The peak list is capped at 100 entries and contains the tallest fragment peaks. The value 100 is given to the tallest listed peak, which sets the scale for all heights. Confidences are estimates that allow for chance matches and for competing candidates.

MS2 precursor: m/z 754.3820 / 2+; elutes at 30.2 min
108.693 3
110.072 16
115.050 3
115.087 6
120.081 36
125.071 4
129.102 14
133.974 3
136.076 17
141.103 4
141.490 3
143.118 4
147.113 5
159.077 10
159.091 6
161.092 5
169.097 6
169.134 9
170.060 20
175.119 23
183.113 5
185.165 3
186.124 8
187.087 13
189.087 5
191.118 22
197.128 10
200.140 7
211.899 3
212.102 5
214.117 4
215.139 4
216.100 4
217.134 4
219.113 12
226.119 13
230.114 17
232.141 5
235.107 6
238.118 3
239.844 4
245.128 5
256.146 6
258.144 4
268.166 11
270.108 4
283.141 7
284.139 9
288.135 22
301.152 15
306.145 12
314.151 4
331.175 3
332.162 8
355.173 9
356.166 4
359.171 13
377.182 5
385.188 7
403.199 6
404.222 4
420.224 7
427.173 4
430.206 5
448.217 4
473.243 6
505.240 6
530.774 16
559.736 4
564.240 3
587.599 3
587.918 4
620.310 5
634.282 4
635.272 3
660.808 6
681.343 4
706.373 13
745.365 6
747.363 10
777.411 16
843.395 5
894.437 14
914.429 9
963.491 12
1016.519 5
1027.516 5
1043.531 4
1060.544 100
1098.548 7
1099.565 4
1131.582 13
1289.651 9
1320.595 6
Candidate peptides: {"AFSAAPWASTTLER": "99%"}
Modifications: none
Explained intensity: 52%
Bond coverage: 8 of 13
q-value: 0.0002
Organism: Toxoplasma gondii
Observed mass: 1506.749 Da
Peak identities: 175.119 -> y1 +R, 706.373 -> y6, 777.411 -> y7 +A, 963.491 -> y8 +W, 1060.544 -> y9 +P, 530.774 -> y9++, 1131.582 -> y10 +A, 1289.651 -> y12 +SA, 219.113 -> b2 +AF, 306.145 -> b3 +S, 377.182 -> b4 +A, 448.217 -> b5 +A, 473.243 -> y8-H2O++, 288.135 -> b3-H2O, 359.171 -> b4-H2O, 430.206 -> b5-H2O, 191.118 -> a2, 420.224 -> a5, 141.103 -> internal-AP-CO, 159.077 -> internal-SA, 161.092 -> internal-ST-CO, 169.097 -> internal-AP, 189.087 -> internal-ST, 197.128 -> internal-TL-H2O, 212.102 -> internal-SAA-H2O, 215.139 -> internal-TL, 230.114 -> internal-SAA, 235.107 -> internal-FS, 256.146 -> internal-PW-CO, 284.139 -> internal-PW, 120.081 -> imm. F, 159.091 -> imm. W

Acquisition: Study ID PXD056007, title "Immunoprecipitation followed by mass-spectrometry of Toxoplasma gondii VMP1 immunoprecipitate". The sample originates from Toxoplasma gondii RH. The digest was prepared with trypsin. How were the spectra acquired? On Q Exactive HF, using HCD.